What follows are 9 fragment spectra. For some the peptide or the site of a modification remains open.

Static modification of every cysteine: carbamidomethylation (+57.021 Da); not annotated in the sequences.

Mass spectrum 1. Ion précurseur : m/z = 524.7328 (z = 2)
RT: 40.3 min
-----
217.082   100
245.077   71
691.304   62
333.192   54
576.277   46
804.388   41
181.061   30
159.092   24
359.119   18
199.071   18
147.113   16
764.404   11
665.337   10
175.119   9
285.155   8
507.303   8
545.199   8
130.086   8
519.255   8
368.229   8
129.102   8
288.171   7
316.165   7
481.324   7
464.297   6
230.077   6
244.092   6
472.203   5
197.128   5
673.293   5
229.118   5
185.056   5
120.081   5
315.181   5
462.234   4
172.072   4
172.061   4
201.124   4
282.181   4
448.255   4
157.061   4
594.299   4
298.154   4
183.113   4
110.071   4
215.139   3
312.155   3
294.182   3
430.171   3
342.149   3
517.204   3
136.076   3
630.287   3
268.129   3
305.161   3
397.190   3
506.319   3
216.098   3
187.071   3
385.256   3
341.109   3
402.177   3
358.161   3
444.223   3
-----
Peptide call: DELDGGEWK
Confidence in the match: 99%
Theoretical neutral mass: 1047.4509 Da; Precursor mass error: +0.1 ppm; Residues the ladder does not order: D1-E2
Peak labels: {"y1-18": 129.102, "y1-17": 130.086, "y1": 147.113, "imm. W": 159.092, "int(GE)": 187.071, "int(LD-28)": 201.124, "a2": 217.082, "int(LD)": 229.118, "int(DGG)": 230.077, "int(GGE)": 244.092, "b2": 245.077, "y2-18": 315.181, "y2-17": 316.165, "y2": 333.192, "b3": 358.161, "int(DGGE)": 359.119, "int(GGEW)": 430.171, "y3-18": 444.223, "y3": 462.234, "y4": 519.255, "y5": 576.277, "y6-18": 673.293, "y6": 691.304, "y7": 804.388}

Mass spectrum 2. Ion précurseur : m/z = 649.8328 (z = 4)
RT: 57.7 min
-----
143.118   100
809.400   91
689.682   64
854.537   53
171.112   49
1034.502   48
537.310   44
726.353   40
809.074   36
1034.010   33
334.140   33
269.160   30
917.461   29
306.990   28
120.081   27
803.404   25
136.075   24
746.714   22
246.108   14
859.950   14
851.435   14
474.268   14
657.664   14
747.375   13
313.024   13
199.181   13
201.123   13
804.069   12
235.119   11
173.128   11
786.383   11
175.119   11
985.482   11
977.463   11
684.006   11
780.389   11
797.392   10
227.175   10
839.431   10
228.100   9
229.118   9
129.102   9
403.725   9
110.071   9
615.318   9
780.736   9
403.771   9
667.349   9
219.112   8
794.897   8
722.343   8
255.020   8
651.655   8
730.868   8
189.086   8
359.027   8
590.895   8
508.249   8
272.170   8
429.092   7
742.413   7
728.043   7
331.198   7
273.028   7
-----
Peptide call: AVSTGLPHMIQELQNHIHDEGLR picked at isotope +1
Confidence in the match: 90%
Theoretical neutral mass: 2594.3024 Da; Residues the ladder does not order: A1-V2, S3-L6, H8-M9, E12-H16, H18-D19, E20-L22
Peak labels: {"imm. H": 110.071, "a2": 143.118, "b2": 171.112, "y1": 175.119, "int(STG-18)": 228.100, "int(STG)": 246.108, "y4": 474.268, "y17^3+": 689.682, "y12-17^2+": 722.343, "y6": 726.353, "y12^2+": 730.868, "y13-17^2+": 786.383, "y13^2+": 794.897, "y21^3+": 809.074, "y7": 839.431, "y14^2+": 851.435, "y16^2+": 985.482, "y17^2+": 1034.010}

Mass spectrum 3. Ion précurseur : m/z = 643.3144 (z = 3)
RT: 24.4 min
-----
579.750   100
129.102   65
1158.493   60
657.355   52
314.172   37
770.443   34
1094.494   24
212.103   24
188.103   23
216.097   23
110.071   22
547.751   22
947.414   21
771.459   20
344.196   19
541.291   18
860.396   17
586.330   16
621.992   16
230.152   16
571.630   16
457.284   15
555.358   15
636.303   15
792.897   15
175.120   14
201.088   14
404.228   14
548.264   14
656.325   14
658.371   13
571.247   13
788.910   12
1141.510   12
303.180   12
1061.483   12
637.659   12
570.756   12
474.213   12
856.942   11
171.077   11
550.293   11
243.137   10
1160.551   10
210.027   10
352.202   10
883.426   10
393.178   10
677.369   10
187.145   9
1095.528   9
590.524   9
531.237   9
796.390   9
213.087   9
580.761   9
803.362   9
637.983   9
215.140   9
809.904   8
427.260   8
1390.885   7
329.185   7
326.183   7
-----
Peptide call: NTKLEAIPNSGM(ox)DHTQR
Confidence in the match: 99%
Theoretical neutral mass: 1926.9218 Da; Precursor mass error: -0.2 ppm; Residues the ladder does not order: N1-T2, S10-G11
Peak labels: {"imm. H": 110.071, "y1": 175.120, "a2": 188.103, "int(EA)": 201.088, "int(PN)": 212.103, "int(LE-28)": 215.140, "b2": 216.097, "int(TK)": 230.152, "int(LE)": 243.137, "y2": 303.180, "int(LEA)": 314.172, "b3-18": 326.183, "b6^2+": 329.185, "b3": 344.196, "y6-18^2+": 393.178, "y3": 404.228, "int(LEAI)": 427.260, "b4": 457.284, "y8^2+": 474.213, "y9^2+": 531.237, "y4": 541.291, "y10-18^2+": 570.756, "y10-17^2+": 571.247, "y10^2+": 579.750, "b5": 586.330, "parent-64^3+": 621.992, "y11^2+": 636.303, "y5": 656.325, "b6": 657.355, "b7": 770.443, "y14^2+": 792.897, "y6": 803.362, "y15^2+": 856.942, "y8": 947.414, "y10": 1158.493}

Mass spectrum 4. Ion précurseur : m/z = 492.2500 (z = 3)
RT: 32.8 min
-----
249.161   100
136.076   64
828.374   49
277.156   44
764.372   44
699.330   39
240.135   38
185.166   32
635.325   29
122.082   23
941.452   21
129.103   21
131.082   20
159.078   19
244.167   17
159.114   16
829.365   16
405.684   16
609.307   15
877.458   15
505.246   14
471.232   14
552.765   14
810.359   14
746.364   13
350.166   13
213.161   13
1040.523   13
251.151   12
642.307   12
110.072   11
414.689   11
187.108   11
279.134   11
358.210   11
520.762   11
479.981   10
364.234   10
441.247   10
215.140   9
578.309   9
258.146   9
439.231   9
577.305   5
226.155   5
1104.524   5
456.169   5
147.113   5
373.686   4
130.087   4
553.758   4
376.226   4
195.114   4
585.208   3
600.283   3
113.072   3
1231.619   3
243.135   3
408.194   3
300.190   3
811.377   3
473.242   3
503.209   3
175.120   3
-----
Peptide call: ASVLYIEGHM(ox)NPK
Confidence in the match: 99%
Theoretical neutral mass: 1473.7286 Da; Precursor mass error: -0.3 ppm; Residues the ladder does not order: A1-S2
Peak labels: {"imm. H": 110.072, "y1-18": 129.103, "y1-17": 130.087, "a2": 131.082, "imm. Y": 136.076, "y1": 147.113, "b2": 159.078, "int(SV-28)": 159.114, "int(VL-28)": 185.166, "int(SV)": 187.108, "int(VL)": 213.161, "int(IE-28)": 215.140, "y2-18": 226.155, "b3-18": 240.135, "int(IE)": 243.135, "y2": 244.167, "int(LY-28)": 249.161, "b3": 258.146, "int(LY)": 277.156, "y6^2+": 350.166, "y3": 358.210, "int(VLY)": 376.226, "y7-18^2+": 405.684, "y7^2+": 414.689, "y8-64^2+": 439.231, "y4-64": 441.247, "int(GHM(ox)N)": 456.169, "y8^2+": 471.232, "y4": 505.246, "y9-64^2+": 520.762, "y9^2+": 552.765, "y10-64^2+": 577.305, "y5-64": 578.309, "y10^2+": 609.307, "y6-64": 635.325, "y5": 642.307, "y6": 699.330, "y7-64": 764.372, "y7-18": 810.359, "y7": 828.374, "y8-64": 877.458, "y8": 941.452, "y9-64": 1040.523, "y9": 1104.524}

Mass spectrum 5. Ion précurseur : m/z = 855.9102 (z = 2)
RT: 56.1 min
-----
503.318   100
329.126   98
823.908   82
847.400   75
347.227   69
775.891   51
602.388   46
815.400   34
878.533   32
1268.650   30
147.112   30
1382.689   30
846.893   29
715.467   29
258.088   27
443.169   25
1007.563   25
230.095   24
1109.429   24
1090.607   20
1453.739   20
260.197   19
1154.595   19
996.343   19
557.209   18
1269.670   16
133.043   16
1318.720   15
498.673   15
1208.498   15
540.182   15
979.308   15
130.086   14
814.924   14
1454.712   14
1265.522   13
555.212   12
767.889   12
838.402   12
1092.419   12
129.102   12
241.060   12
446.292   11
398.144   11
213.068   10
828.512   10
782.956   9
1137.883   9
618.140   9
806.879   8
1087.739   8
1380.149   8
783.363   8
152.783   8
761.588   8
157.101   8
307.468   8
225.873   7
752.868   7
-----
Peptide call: CPANNM(ox)EYLVGVSIK
Confidence in the match: 99%
Theoretical neutral mass: 1709.8117 Da; Precursor mass error: -3.4 ppm; Residues the ladder does not order: none
Peak labels: {"y1-18": 129.102, "y1-17": 130.086, "a1": 133.043, "y1": 147.112, "a2": 230.095, "b2": 258.088, "y2": 260.197, "b3": 329.126, "y3": 347.227, "b4": 443.169, "y4": 446.292, "y5": 503.318, "b5-17": 540.182, "b5": 557.209, "y6": 602.388, "y7": 715.467, "y14^2+": 775.891, "parent-64^2+": 823.908, "parent-18^2+": 846.893, "parent-17^2+": 847.400, "y8": 878.533, "b8-17": 979.308, "b8": 996.343, "y9": 1007.563, "y10-64": 1090.607, "b9-17": 1092.419, "b9": 1109.429, "y10": 1154.595, "b10": 1208.498, "b11": 1265.522, "y11": 1268.650, "y12": 1382.689, "y13": 1453.739}

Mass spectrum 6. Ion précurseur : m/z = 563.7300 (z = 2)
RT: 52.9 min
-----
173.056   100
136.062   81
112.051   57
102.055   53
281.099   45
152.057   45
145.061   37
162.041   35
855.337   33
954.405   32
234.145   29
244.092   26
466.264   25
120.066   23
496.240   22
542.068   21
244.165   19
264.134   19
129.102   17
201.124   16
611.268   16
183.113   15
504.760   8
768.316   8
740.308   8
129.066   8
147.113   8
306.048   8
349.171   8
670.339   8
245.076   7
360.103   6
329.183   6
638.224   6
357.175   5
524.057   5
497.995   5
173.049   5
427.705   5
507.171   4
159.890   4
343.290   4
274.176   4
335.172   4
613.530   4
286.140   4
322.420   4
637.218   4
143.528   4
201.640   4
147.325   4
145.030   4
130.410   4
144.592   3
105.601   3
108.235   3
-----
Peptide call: (carb)-EVDEDFDSK
Confidence in the match: 99%
Theoretical neutral mass: 1125.4462 Da; Precursor mass error: -0.7 ppm; Residues the ladder does not order: none
Peak labels: {"imm. E": 102.055, "y1-18": 129.102, "a1": 145.061, "y1": 147.113, "b1": 173.056, "y2": 234.145, "y3": 349.171, "int(DED)": 360.103, "y4": 496.240, "int(DEDF)": 507.171, "y5": 611.268, "y6": 740.308, "y7": 855.337, "y8": 954.405}

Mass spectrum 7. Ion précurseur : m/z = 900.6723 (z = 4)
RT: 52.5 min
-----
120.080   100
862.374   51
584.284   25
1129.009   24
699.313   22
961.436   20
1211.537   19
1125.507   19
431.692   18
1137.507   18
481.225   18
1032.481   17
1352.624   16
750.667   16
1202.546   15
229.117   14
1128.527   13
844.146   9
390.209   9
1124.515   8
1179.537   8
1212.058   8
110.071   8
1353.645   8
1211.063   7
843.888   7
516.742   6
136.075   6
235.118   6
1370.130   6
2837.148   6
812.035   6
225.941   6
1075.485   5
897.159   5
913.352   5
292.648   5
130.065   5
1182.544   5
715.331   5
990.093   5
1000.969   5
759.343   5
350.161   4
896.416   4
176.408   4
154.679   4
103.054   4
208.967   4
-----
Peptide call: VEMEDAHTAVVGIPHGLEDWSFFAVYDGHAGSR
Confidence in the match: 90%
Theoretical neutral mass: 3598.6576 Da; Precursor mass error: +0.7 ppm; Residues the ladder does not order: V1-E2, M3-V11, G12-I13, P14-D19, W20-S21, G28-H29, A30-R33
Peak labels: {"imm. H": 110.071, "imm. F": 120.080, "imm. Y": 136.075, "b2": 229.117, "int(PH)": 235.118, "y6^2+": 292.648, "y7^2+": 350.161, "y4": 390.209, "y8^2+": 431.692, "y9^2+": 481.225, "y10^2+": 516.742, "y6": 584.284, "y7": 699.313, "y8": 862.374, "parent-17^4+": 896.416, "y9": 961.436, "b19^2+": 1000.969, "y10": 1032.481, "y20^2+": 1124.515, "b21-18^2+": 1128.527, "b21^2+": 1137.507, "y11": 1179.537, "b11": 1182.544, "b22^2+": 1211.063}

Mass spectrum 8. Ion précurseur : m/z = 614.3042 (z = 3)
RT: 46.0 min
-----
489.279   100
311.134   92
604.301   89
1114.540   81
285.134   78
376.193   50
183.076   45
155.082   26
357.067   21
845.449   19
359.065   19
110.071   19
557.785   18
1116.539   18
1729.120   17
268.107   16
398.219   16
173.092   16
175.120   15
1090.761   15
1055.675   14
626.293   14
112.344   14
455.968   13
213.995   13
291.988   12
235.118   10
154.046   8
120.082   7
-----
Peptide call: EAQLFHPGDLQDLSNR picked at isotope +1
Confidence in the match: 90%
Theoretical neutral mass: 1838.8911 Da; Residues the ladder does not order: E1-H6, P7-D9, L10-Q11, S14-N15
Peak labels: {"imm. H": 110.071, "imm. F": 120.082, "int(PG)": 155.082, "a2": 173.092, "y1": 175.120, "b2-18": 183.076, "int(HP)": 235.118, "int(FH)": 285.134, "b3-18": 311.134, "y3": 376.193, "int(LFH)": 398.219, "y4": 489.279, "y10^2+": 557.785, "y5": 604.301, "y7": 845.449, "y10": 1114.540}

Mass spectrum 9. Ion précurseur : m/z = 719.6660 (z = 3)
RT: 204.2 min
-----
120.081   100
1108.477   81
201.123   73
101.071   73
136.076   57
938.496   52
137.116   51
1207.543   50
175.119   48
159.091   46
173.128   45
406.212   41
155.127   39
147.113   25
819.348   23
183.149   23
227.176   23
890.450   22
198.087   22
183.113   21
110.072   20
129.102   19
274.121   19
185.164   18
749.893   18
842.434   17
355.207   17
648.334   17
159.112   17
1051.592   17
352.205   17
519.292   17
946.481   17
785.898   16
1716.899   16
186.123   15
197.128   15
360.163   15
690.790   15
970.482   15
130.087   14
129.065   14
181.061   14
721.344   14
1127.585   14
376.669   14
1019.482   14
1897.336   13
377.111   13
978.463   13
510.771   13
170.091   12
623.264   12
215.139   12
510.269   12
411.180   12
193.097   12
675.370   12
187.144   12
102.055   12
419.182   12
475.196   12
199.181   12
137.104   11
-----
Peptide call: LCGSGFQSIVN(deam)GCQEICVK
Confidence in the match: 80%
Runners-up: LCGSGFQSIVNGCQ(deam)EICVK (prob. 5%)
Peak labels (top candidate): {"imm. Q": 101.071, "imm. E": 102.055, "imm. F": 120.081, "y1-18": 129.102, "y1-17": 130.087, "y1": 147.113, "b2": 274.121, "y3": 406.212, "b5": 475.196, "y4": 519.292, "y5": 648.334, "b8-18": 819.348, "y9": 1108.477, "y10": 1207.543}

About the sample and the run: The biological source of the sample is Homo sapiens. Proteolysis was carried out with trypsin. The experiment used HCD for fragmentation.